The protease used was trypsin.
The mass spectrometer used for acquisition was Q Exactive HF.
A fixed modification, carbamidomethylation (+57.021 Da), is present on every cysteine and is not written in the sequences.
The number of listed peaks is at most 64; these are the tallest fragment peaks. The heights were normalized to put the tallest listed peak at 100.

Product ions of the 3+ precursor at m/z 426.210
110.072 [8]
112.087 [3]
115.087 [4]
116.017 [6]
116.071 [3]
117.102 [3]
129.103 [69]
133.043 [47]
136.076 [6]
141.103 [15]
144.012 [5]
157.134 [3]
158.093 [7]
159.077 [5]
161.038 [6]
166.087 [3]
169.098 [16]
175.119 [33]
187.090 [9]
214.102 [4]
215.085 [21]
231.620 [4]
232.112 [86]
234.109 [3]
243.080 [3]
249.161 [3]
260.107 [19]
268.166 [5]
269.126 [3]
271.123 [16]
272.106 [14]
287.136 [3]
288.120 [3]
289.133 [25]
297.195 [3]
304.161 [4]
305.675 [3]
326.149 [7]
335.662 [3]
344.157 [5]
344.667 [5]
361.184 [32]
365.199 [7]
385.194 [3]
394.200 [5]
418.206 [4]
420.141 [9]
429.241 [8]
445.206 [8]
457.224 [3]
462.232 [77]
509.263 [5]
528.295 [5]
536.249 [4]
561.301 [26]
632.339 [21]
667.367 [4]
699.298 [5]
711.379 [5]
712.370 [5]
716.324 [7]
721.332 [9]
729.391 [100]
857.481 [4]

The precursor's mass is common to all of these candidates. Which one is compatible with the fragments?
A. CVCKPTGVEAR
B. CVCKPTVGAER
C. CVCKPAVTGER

C
How many b and y ions does each candidate match? 9 for A, 10 for B and 14 for C.

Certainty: 0.99
Fragment assignments: imm(R-NH3) at 112.087, a1 at 133.043, internal PA-CO at 141.103, y1-NH3 at 158.093, internal TG at 159.077, internal PA at 169.098, y1 at 175.119, y4++ at 231.620, a2 at 232.112, b2 at 260.107, internal PAV at 268.166, y2-NH3 at 287.136, internal TGE at 288.120, internal CK at 289.133, internal KPA at 297.195, y2 at 304.161, y3-NH3 at 344.157, y3 at 361.184, y7++ at 365.199, b3 at 420.141, y4-NH3 at 445.206, internal CKPA at 457.224, y4 at 462.232, y9++ at 509.263, y5 at 561.301, y6 at 632.339, b6-NH3 at 699.298, y7-H2O at 711.379, y7-NH3 at 712.370, b6 at 716.324, y7 at 729.391, y8 at 857.481